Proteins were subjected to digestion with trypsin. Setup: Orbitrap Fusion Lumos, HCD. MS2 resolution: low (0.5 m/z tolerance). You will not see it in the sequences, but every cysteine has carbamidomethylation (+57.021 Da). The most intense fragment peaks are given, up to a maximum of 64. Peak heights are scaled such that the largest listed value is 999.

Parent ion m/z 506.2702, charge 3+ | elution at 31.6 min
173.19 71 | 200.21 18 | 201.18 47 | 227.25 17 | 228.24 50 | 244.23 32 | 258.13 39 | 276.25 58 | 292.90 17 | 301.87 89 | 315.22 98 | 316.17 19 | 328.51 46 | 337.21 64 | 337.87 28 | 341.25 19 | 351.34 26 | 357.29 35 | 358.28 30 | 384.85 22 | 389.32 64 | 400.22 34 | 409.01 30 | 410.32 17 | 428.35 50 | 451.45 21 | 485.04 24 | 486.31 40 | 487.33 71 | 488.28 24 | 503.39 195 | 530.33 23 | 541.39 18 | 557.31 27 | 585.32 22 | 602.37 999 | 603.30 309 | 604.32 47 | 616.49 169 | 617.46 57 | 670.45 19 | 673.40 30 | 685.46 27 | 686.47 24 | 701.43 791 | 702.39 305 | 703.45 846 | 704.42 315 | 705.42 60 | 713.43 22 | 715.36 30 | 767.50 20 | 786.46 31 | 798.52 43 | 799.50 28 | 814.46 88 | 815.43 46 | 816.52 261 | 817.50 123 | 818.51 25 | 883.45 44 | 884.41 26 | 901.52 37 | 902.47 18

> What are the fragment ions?
276.25	y2
389.32	y3
503.39	y4
616.49	y5
703.45	y6
816.52	y7
409.01	y7^2+
244.23	b2
487.33	b4
602.37	b5
301.87	b5^2+
701.43	b6
351.34	b6^2+
814.46	b7
901.52	b8
451.45	b8^2+
486.31	y4-17
798.52	y7-18
585.32	b5-17
488.28	b4 isotope
603.30	b5 isotope
617.46	y5 isotope
702.39	b6 isotope
704.42	y6 isotope
815.43	b7 isotope
817.50	y7 isotope
902.47	b8 isotope

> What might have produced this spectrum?
SRNEDVLSINLEK [near certain, 99%]

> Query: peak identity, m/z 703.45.
m/z 703.45 corresponds to y6, i.e. the last 6 residues (SINLEK), charge 1+.

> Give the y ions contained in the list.
y2, y3, y4, y5, y6 and y7.

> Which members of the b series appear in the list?
b2, b4, b5, b6, b7 and b8.